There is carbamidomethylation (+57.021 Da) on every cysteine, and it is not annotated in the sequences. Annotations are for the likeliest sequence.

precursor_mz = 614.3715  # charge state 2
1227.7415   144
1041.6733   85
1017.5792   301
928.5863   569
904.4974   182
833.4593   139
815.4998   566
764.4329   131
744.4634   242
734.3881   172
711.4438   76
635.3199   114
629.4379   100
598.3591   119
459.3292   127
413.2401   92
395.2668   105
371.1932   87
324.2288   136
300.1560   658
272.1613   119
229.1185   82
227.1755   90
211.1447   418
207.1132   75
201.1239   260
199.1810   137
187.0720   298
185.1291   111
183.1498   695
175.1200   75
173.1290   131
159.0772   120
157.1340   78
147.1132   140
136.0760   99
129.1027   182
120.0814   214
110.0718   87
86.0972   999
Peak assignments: 147.1132 -> y1; 459.3292 -> y4; 629.4379 -> y6; 744.4634 -> y7; 815.4998 -> y8; 928.5863 -> y9; 1041.6733 -> y10; 187.0720 -> b2; 300.1560 -> b3; 413.2401 -> b4; 129.1027 -> y1-H2O; 201.1239 -> y2-NH3; 159.0772 -> a2; 272.1613 -> a3; 1227.7415 -> p; 157.1340 -> internal AI-CO; 185.1291 -> internal AI; 199.1810 -> internal IL-CO; 227.1755 -> internal IL; 371.1932 -> internal LADA; 86.0972 -> Imm-L/I
Candidate: DAILADAVKLAK (almost certain, 99%)
Mods: none | Formula: C55H98N14O17 | Monoisotopic mass: 1226.7234 Da | Mass error: +4.1 ppm | Cleavages seen: 7 of 11 | Protein match: Pyruvate carboxylase (SMACR_05967, A0A8S8ZUM7) | Stretches of unproven order: D1-A2, A7-V8, K9-A11

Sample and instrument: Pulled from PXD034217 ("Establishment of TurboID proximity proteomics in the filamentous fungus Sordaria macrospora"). Species sampled: Sordaria macrospora. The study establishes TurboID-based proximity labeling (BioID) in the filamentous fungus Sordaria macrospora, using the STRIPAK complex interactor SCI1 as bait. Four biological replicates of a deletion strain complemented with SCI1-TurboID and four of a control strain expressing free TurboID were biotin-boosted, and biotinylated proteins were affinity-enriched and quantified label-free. Conditions of this sample: material: mycelium; medium: Sordaria Westergaard's medium with 50 nM biotin and 40 mg/L arginine; time: 4 days growth; treatment: biotin boost 10 µM, 30 min; extract: biotin affinity purification (Strep-Tactin). Peptides were produced with trypsin as the protease. MS instrument: Q Exactive HF. The software merged each recognised isotope cluster into one peak at charge 1.